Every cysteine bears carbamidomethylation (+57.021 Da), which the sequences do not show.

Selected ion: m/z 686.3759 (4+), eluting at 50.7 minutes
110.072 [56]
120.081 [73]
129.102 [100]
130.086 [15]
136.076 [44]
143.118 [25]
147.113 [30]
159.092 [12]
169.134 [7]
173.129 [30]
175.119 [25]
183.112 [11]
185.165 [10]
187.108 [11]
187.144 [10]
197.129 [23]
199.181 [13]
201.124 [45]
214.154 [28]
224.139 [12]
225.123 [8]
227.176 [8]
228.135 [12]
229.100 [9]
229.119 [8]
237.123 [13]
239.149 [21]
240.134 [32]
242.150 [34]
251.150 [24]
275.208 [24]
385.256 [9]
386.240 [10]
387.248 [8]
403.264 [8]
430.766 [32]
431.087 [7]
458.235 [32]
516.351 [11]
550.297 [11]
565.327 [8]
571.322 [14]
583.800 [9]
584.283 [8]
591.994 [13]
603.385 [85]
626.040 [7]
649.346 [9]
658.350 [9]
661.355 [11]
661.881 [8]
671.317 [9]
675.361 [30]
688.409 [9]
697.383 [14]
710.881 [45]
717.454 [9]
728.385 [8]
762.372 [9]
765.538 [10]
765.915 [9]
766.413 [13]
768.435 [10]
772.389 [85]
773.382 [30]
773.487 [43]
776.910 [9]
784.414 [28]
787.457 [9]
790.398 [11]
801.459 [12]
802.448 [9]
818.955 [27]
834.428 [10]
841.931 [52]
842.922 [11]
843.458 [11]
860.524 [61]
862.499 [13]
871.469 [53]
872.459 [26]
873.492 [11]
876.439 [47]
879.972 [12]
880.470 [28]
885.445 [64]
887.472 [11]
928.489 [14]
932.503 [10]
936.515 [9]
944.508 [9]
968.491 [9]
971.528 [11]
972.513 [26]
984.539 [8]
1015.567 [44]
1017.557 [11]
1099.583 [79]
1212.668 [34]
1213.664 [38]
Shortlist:
  SRVDLSNVLDLHAFDSLSGISLQKK (prob. 99%)
PTMs: none | Chemical formula: C120H200N34O39 | Calculated mass: 2741.4712 Da | Precursor neutral mass: 2741.474 Da | Stretches of unproven order: S1-D4, G19-I20
Annotated peaks: H immonium (110.07), F immonium (120.08), y1-H2O (129.10), y1-NH3 (130.09), y1 (147.11), internal LS-CO (173.13), internal LS-H2O (183.11), internal LS (201.12), internal LQ-CO (214.15), internal DL (229.12), internal LQ (242.15), internal LH (251.15), y2 (275.21), y3-H2O (385.26), y3-NH3 (386.24), y7++ (387.25), y3 (403.26), y8++ (430.77), b4 (458.24), y4 (516.35), b10++ (550.30), b5 (571.32), y5 (603.39), b6 (658.35), y12++ (661.88), b12++ (675.36), y13++ (697.38), b13++ (710.88), y14++ (765.92), y14++ iso1 (766.41), b7 (772.39), y7 (773.49), b14++ (784.41), b15++ (841.93), y8 (860.52), b8 (871.47), b16-H2O++ (876.44), y16++ (879.97), b16++ (885.45), y17++ (936.52), b9 (984.54), b10 (1099.58), b11 (1212.67), b11 iso1 (1213.66)

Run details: The sample under study is from Homo sapiens. Digestion protease: trypsin. Fragmented by HCD.